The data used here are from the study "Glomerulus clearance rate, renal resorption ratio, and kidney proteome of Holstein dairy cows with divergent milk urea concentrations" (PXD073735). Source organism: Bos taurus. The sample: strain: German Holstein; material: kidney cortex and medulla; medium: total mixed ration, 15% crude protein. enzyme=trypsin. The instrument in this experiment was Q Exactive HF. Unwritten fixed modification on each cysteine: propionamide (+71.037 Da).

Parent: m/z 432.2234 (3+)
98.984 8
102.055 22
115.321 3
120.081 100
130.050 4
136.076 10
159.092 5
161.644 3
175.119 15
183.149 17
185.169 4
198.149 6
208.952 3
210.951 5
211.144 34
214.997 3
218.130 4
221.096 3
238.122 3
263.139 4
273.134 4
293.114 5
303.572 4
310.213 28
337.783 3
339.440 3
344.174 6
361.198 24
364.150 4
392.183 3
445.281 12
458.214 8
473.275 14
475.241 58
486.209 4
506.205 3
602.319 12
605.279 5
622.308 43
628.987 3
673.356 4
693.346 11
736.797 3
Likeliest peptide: PLVYEAFNWR, 0.99
PTMs: none
Theoretical neutral mass: 1293.6506 Da
Precursor error: -1.7 ppm
Protein match: Phosphoenolpyruvate carboxykinase [GTP], mitochondrial (PCK2, F1MDS3)
Position in protein: 460-469
Taxon: Bos taurus
Measured neutral mass: 1293.648 Da
Residues the ladder does not order: P1-L2
Matched peaks:
175.12: y1 +R
361.20: y2 +W
475.24: y3 +N
238.12: y3++
622.31: y4 +F
693.35: y5 +A
211.14: b2 +PL
310.21: b3 +V
473.28: b4 +Y
602.32: b5 +E
673.36: b6 +A
344.17: y2-NH3
458.21: y3-NH3
605.28: y4-NH3
183.15: a2
445.28: a4
263.14: int(VY)
293.11: int(YE)
364.15: int(YEA)
392.18: int(VYE)
102.06: imm(E)
120.08: imm(F)
136.08: imm(Y)
159.09: imm(W)